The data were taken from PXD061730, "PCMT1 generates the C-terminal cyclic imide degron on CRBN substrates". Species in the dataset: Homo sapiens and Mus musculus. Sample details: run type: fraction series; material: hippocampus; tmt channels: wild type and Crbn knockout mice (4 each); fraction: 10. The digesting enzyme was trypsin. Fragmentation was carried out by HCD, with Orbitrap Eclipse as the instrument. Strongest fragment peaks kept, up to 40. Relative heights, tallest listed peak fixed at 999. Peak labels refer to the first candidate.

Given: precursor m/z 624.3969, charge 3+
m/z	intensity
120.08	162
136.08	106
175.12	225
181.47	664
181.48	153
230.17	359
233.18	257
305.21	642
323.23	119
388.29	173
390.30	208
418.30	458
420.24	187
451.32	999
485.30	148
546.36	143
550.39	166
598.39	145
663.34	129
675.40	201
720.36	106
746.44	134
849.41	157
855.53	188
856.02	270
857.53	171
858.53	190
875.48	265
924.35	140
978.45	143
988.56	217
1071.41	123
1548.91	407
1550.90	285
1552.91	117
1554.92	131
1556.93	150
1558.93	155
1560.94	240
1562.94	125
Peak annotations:
* 451.32 = y1 +K[+304.2071]
* 485.30 = y7 3+
* 418.30 = b1 +[+304.2071]-L
* 546.36 = b2 +Q
* 675.40 = b3 +E
* 746.44 = b4 +A
* 875.48 = b5 +E
* 988.56 = b6 +I
* 390.30 = a1
* 305.21 = intact tag
Possible peptides: {"[+304.2071]-LQEAEIK[+304.2071]K[+304.2071]": "99%"}
Mods: a TMTpro tag on the N-terminus, a TMTpro tag on K7 and a TMTpro tag on K8
Chemical formula: C66[13C]21H150N14[15N]6O23
Calculated monoisotopic mass: 1870.1709 Da
Precursor mass error: -1.1 ppm
Matched intensity: 37%
Protein match: CAP-GLY domain containing linker protein 1 (Clip1, D3Z3M7)
Location: 723-730
Taxon: Mus musculus
Observed mass: 1870.169 Da
Residues the ladder does not order: none